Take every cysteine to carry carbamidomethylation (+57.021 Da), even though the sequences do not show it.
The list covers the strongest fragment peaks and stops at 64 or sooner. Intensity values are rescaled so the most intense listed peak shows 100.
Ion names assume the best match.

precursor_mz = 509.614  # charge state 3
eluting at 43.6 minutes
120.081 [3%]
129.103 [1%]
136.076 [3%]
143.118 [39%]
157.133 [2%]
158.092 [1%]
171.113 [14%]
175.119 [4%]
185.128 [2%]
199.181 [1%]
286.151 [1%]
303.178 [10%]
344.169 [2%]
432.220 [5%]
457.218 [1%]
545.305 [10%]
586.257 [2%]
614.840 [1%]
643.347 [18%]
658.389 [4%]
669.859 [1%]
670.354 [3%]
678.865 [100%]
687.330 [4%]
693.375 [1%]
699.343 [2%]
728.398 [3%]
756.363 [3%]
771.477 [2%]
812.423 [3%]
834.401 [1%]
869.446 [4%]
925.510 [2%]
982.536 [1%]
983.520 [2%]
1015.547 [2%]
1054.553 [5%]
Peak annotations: 175.119: y1 +R, 303.178: y2 +Q, 432.220: y3 +E, 545.305: y4 +I, 658.389: y5 +I, 771.477: y6 +L, 1015.547: y8 +DE, 614.840: y10(2+) +GR, 643.347: y11(2+) +G, 678.865: y12(2+) +A, 728.398: y13(2+) +V, 171.113: b2 +AV, 756.363: b8, 869.446: b9 +L, 982.536: b10 +I, 158.092: y1-NH3, 286.151: y2-NH3, 669.859: y12-H2O(2+), 670.354: y12-NH3(2+), 143.118: a2
Rank 1: AVAGGRDELIIEQR
Match confidence: secure
Elemental formula: C64H111N21O22 | Theoretical neutral mass: 1525.8213 Da | Share of listed intensity explained: 86% | Cleavages seen: 11 of 13 | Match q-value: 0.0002

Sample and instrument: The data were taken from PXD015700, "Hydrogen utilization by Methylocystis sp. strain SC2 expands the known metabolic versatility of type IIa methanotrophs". Organism of origin: Methylocystis hydrogenophila. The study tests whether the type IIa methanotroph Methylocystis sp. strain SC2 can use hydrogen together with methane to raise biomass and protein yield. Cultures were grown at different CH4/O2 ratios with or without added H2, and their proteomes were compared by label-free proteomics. Conditions of this sample: strain: SC2; material: cells. Digested with trypsin. Instrument used: Q Exactive.